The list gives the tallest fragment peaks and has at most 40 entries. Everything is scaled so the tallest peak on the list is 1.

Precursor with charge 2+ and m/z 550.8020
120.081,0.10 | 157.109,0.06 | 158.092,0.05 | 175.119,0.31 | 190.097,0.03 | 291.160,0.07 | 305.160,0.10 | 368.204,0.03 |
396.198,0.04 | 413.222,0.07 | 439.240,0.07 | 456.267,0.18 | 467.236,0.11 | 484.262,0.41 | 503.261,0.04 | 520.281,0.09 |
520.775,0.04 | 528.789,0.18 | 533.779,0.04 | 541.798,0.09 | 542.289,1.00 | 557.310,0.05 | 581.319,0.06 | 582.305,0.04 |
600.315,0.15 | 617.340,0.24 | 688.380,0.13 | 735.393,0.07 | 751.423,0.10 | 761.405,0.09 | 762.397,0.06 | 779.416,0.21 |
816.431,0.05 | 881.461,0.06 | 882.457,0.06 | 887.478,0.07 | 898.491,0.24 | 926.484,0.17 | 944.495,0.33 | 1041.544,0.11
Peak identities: y1 +R at 175.119, y4 +PTF at 520.281, y5 +P at 617.340, y6 +A at 688.380, y7 +Q at 816.431, y8 +A at 887.478, y9 +G at 944.495, b4 at 413.222, b5 +A at 484.262, b6 +P at 581.319, b6++ at 291.160, b8 +PT at 779.416, b9 +F at 926.484, y1-H2O at 157.109, y1-NH3 at 158.092, y2-NH3 at 305.160, y4-NH3 at 503.261, y5-NH3 at 600.315, b4-NH3 at 396.198, b5-NH3 at 467.236, b8-H2O at 761.405, b8-NH3 at 762.397, a5 at 456.267, a8 at 751.423, a9 at 898.491, parent-H2O++ at 541.798, parent-NH3++ at 542.289, immonium F at 120.081
Suggested sequence: RGAQAPPTFR
ID confidence: 0.99
Calculated mass: 1099.5887 Da
Share of listed intensity explained: 86%
Protein match: Sestrin-2 (SESN2, P58004)
Location: 329-338
Observed mass: 1099.589 Da

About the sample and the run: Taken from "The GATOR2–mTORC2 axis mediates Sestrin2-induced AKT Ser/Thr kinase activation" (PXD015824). The sample under study is from Homo sapiens. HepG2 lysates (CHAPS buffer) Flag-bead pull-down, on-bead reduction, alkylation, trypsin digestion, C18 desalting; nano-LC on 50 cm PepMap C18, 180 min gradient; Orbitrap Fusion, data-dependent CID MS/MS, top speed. Sample conditions: strain: HepG2; material: cell lysate; extract: anti-Flag pull-down; time: 24 h after adenovirus. Enzyme: trypsin. How were the spectra acquired? On Orbitrap Fusion, using HCD.